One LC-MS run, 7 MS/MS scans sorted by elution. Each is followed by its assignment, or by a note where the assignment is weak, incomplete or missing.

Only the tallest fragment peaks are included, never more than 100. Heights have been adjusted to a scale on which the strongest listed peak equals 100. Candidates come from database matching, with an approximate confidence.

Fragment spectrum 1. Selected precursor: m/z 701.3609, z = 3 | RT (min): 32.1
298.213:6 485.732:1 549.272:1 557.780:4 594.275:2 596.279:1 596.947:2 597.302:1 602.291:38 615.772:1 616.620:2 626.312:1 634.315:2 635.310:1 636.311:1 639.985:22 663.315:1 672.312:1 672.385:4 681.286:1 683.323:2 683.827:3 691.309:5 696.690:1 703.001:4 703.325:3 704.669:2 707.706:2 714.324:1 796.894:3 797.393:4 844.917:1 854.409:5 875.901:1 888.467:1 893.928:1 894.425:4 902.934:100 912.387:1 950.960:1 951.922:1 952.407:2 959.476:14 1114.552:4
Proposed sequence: AIIPNNIN[Deamidated]HPESEPMIVGR
Match probability: 0.45
Runners-up: AIIPN[Deamidated]NINHPESEPMIVGR - 0.40; AIIPNN[Deamidated]INHPESEPMIVGR - 0.15
Same sequence; the site is what is uncertain.
Interpreted peaks (best match):
| m/z | ion |
|---|---|
| 298.213 | b3 |
| 549.272 | y10-NH3++ |
| 557.780 | y10++ |
| 602.291 | y16+++ |
| 626.312 | y11++ |
| 639.985 | y17+++ |
| 672.385 | y6 |
| 683.827 | y12++ |
| 797.393 | y14++ |
| 854.409 | y15++ |
| 888.467 | y8 |
| 893.928 | y16-H2O++ |
| 894.425 | y16-NH3++ |
| 902.934 | y16++ |
| 950.960 | y17-NH3++ |
| 959.476 | y17++ |
| 1114.552 | y10 |

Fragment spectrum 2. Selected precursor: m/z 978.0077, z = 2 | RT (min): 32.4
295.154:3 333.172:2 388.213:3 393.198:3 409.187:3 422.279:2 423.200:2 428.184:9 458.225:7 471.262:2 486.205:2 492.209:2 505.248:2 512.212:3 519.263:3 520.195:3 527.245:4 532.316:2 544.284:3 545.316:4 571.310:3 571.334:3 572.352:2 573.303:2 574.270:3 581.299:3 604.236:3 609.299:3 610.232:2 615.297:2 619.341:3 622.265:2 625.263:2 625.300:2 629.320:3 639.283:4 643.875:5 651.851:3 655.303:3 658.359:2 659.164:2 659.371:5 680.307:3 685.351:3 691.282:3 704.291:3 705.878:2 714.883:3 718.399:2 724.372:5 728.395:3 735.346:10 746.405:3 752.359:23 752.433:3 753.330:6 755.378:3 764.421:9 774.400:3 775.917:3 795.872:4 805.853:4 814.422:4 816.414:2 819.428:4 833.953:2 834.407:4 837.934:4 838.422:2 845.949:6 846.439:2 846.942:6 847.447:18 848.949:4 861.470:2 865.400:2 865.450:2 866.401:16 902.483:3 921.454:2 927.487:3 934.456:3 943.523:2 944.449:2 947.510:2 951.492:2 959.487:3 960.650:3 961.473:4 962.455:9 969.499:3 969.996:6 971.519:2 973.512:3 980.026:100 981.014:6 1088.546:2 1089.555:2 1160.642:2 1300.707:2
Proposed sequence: TYYVQVIDAKN[Deamidated]NVLGEK
Match probability: 0.85
Runners-up: other - 0.15
Modifications: deamidation on N11 | Formula: C88H139N21O29 | Bond coverage: 13 of 16 | Stretches of unproven order: V6-I7, G15-K17
Interpreted peaks:
| m/z | ion |
|---|---|
| 333.172 | y3 |
| 428.184 | b3 |
| 527.245 | b4 |
| 545.316 | y5 |
| 655.303 | b5 |
| 659.371 | y6 |
| 705.878 | y13-H2O++ |
| 714.883 | y13++ |
| 755.378 | b13++ |
| 764.421 | y14++ |
| 774.400 | y7 |
| 845.949 | y15++ |
| 902.483 | y8 |
| 927.487 | y16++ |
| 969.499 | precursor-NH3++ |
| 969.996 | precursor-NH3++ 13C |
| 973.512 | y9 |
| 1088.546 | y10 |
| 1089.555 | y10 13C |
| 1300.707 | y12 |

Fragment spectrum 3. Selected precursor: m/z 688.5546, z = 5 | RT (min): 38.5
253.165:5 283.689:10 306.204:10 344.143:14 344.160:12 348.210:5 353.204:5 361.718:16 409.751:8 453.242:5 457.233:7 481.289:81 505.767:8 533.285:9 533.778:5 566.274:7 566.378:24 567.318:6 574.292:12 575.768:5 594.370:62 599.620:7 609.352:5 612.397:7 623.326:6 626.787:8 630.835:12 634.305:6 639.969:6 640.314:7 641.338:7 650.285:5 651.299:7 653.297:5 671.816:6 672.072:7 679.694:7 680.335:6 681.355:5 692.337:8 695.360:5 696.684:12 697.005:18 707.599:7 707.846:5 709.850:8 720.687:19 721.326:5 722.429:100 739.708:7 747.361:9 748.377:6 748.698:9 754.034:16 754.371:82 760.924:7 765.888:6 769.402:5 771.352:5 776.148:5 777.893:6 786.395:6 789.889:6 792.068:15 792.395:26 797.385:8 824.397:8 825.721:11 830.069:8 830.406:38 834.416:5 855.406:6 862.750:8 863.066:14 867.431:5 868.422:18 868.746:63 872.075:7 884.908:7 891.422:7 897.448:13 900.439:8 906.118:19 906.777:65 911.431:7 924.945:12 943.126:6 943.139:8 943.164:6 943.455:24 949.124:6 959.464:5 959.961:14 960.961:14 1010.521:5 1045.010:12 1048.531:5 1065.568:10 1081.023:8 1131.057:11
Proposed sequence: IRPNIQLDDITAGIHN[Deamidated]NYELHLEQVEQHK
Match probability: 0.50
Runners-up: IRPNIQLDDITAGIHNN[Deamidated]YELHLEQVEQHK - 0.45
Same sequence; the site is what is uncertain.
Interpreted peaks (best match):
| m/z | ion |
|---|---|
| 253.165 | b2-NH3 |
| 344.143 | internal LDD |
| 353.204 | b6-NH3++ |
| 361.718 | b6++ |
| 409.751 | b7-NH3++ |
| 453.242 | internal PNIQ |
| 481.289 | b4 |
| 505.767 | y8++ |
| 533.285 | b9++ |
| 566.378 | a5 |
| 574.292 | y9++ |
| 594.370 | b5 |
| 623.326 | y5-NH3 |
| 630.835 | y10++ |
| 640.314 | y15+++ |
| 681.355 | internal PNIQLD |
| 695.360 | y11++ |
| 697.005 | y17+++ |
| 720.687 | y18+++ |
| 722.429 | b6 |
| 754.371 | y19+++ |
| 760.924 | b14++ |
| 792.068 | y20+++ |
| 830.406 | y21+++ |
| 868.746 | y22+++ |
| 891.422 | y14++ |
| 897.448 | y7 |
| 949.124 | y24+++ |
| 959.961 | y15++ |
| 1010.521 | y8 |
| 1045.010 | y17++ |
| 1048.531 | b9-NH3 |
| 1065.568 | b9 |
| 1081.023 | b19-H2O++ |
| 1131.057 | y19++ |

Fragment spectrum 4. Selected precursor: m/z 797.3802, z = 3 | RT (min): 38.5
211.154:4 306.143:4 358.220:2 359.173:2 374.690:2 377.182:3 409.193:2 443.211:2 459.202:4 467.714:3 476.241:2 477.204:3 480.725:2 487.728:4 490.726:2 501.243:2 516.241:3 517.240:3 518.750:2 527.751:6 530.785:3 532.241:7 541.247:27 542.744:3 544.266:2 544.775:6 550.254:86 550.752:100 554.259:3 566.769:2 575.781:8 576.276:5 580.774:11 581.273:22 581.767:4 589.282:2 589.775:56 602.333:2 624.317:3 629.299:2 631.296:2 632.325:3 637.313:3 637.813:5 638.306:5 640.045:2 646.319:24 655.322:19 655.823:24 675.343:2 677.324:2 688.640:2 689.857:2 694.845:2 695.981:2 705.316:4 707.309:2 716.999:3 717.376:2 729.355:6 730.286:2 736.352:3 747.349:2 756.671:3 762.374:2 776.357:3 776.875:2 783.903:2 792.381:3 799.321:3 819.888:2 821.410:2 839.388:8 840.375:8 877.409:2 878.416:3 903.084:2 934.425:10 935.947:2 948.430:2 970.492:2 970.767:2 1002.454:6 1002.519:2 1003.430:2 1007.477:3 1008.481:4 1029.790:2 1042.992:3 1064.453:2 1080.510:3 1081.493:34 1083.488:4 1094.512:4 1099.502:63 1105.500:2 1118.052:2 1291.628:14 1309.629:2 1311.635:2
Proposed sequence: GFTANKN[Deamidated]EAFPIPYSEFNNTK
Match probability: 0.50
Runners-up: GFTAN[Deamidated]KNEAFPIPYSEFNNTK - 0.45
Same sequence; the site is what is uncertain.
Interpreted peaks (best match):
| m/z | ion |
|---|---|
| 306.143 | b3 |
| 359.173 | b4-H2O |
| 377.182 | b4 |
| 459.202 | b9-NH3++ |
| 467.714 | b9++ |
| 476.241 | y4 |
| 477.204 | internal FNNT |
| 532.241 | b10-H2O++ |
| 541.247 | b10++ |
| 550.254 | y9++ |
| 550.752 | y9++ 13C |
| 580.774 | b11-H2O++ |
| 581.273 | b11-NH3++ |
| 589.775 | b11++ |
| 637.313 | b12-H2O++ |
| 637.813 | b12-NH3++ |
| 646.319 | b12++ |
| 655.322 | y11++ |
| 655.823 | y11++ 13C |
| 694.845 | b13++ |
| 819.888 | b15++ |
| 839.388 | y7 |
| 877.409 | y15-H2O++ |
| 934.425 | b9 |
| 1002.454 | y8 |
| 1007.477 | y17++ |
| 1042.992 | y18++ |
| 1064.453 | b10-NH3 |
| 1081.493 | b10 |
| 1099.502 | y9 |
| 1291.628 | b12 |
| 1309.629 | y11 |

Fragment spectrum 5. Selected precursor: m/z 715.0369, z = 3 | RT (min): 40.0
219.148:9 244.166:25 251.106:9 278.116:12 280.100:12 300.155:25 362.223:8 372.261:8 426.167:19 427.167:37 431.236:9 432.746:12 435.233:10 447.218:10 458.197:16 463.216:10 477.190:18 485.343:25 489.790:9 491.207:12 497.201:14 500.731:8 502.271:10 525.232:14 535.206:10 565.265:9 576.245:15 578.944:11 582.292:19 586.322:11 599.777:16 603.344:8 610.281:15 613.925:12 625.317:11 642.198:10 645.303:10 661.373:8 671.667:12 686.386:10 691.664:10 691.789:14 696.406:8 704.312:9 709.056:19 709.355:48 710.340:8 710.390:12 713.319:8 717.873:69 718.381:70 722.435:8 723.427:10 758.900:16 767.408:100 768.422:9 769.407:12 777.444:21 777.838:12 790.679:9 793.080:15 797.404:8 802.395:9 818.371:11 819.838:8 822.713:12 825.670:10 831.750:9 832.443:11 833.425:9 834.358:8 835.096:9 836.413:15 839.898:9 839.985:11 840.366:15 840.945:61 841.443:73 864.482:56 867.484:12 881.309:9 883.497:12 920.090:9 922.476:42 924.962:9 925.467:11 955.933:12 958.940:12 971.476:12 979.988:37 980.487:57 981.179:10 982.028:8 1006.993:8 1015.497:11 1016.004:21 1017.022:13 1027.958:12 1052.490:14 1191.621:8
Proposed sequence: LADYFVNDLN[Deamidated]ISYEIKPK
Match probability: 0.60
Runners-up: LADYFVN[Deamidated]DLNISYEIKPK - 0.30
Same sequence; the site is what is uncertain.
Interpreted peaks (best match):
| m/z | ion |
|---|---|
| 244.166 | y2 |
| 300.155 | b3 |
| 372.261 | y3 |
| 426.167 | internal DYF |
| 432.746 | y7++ |
| 463.216 | b4 |
| 485.343 | y4 |
| 497.201 | internal ADYF |
| 525.232 | internal DYFV |
| 582.292 | a5 |
| 603.344 | y10++ |
| 610.281 | b5 |
| 709.355 | b6 |
| 717.873 | y12++ |
| 718.381 | y12++ 13C |
| 758.900 | y13-NH3++ |
| 767.408 | y13++ |
| 777.444 | y6 |
| 832.443 | y14-NH3++ |
| 840.945 | y14++ |
| 841.443 | y14++ 13C |
| 864.482 | y7 |
| 922.476 | y15++ |
| 971.476 | y16-NH3++ |
| 979.988 | y16++ |
| 980.487 | y16++ 13C |
| 1006.993 | y17-NH3++ |
| 1015.497 | y17++ |
| 1016.004 | y17++ 13C |

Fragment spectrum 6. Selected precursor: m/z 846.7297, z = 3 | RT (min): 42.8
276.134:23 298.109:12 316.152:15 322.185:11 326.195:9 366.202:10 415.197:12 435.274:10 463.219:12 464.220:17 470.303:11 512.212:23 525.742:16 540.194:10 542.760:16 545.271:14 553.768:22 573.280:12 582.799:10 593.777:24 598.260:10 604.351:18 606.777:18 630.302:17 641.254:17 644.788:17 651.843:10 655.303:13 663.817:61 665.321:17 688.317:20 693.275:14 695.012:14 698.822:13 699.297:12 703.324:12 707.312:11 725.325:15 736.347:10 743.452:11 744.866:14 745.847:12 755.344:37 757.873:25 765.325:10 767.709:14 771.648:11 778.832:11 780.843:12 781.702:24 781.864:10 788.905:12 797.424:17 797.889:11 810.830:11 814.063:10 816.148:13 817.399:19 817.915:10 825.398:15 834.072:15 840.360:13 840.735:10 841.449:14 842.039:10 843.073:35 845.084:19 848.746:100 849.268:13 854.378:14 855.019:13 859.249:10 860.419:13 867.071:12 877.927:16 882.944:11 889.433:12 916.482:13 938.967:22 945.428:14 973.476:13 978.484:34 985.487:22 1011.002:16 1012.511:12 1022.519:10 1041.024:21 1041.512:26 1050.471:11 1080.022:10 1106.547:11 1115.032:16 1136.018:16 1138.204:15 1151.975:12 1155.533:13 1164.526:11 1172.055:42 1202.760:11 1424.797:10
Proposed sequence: not identified

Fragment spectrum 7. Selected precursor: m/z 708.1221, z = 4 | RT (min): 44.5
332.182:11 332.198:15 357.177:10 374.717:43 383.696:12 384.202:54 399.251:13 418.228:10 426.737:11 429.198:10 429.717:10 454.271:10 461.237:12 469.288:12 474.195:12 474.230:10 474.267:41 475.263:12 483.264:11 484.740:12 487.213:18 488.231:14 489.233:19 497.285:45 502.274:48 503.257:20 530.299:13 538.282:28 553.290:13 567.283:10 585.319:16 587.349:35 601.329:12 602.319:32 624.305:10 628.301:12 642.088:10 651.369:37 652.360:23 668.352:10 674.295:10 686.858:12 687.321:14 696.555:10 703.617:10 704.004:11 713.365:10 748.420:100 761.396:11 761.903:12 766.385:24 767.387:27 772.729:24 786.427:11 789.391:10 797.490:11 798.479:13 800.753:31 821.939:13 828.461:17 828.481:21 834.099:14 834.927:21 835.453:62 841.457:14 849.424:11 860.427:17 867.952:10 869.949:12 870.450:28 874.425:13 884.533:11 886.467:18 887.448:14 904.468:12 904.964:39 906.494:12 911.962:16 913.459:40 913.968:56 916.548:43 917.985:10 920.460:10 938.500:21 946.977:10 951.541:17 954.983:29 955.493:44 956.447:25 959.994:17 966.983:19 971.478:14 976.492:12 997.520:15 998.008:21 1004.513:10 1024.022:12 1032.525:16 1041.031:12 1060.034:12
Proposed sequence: FVHIPGDLDYILHFASPASPIDYLK at M+1
Match probability: 0.85
Runners-up: other - 0.15
Modifications: none | Formula: C136H198N30O36 | Bond coverage: 11 of 24 | Stretches of unproven order: F1-H3, P5-G6, L8-D9, Y10-A15, P20-I21, D22-K25
Interpreted peaks:
| m/z | ion |
|---|---|
| 374.717 | y6++ |
| 383.696 | b7++ |
| 384.202 | b3 |
| 418.228 | y7++ |
| 469.288 | a4 |
| 489.233 | internal PIDY |
| 497.285 | b4 |
| 502.274 | y9++ |
| 538.282 | y4 |
| 602.319 | internal PIDYL |
| 651.369 | b6 |
| 703.617 | precursor-NH3++++ |
| 748.420 | y6 |
| 766.385 | b7 |
| 767.387 | b7 13C |
| 835.453 | y7 |
| 869.949 | b15++ |
| 870.450 | b15++ 13C |
| 904.468 | b16-H2O++ |
| 904.964 | b16-H2O++ 13C |
| 906.494 | y8 |
| 913.459 | b16++ |
| 913.968 | b16++ 13C |
| 917.985 | y16++ |
| 966.983 | y17-NH3++ |
| 976.492 | b9-H2O |
| 997.520 | b18++ |
| 1041.031 | b19++ |

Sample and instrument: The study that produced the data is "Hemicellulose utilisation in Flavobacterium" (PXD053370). The sample was sourced from Flavobacterium sp. F52. Sample conditions: strain: DSM2064 (UW101); material: whole cells; medium: minimal A medium with xyloglucan. The protease used was trypsin. For these measurements the instrument was Orbitrap Fusion.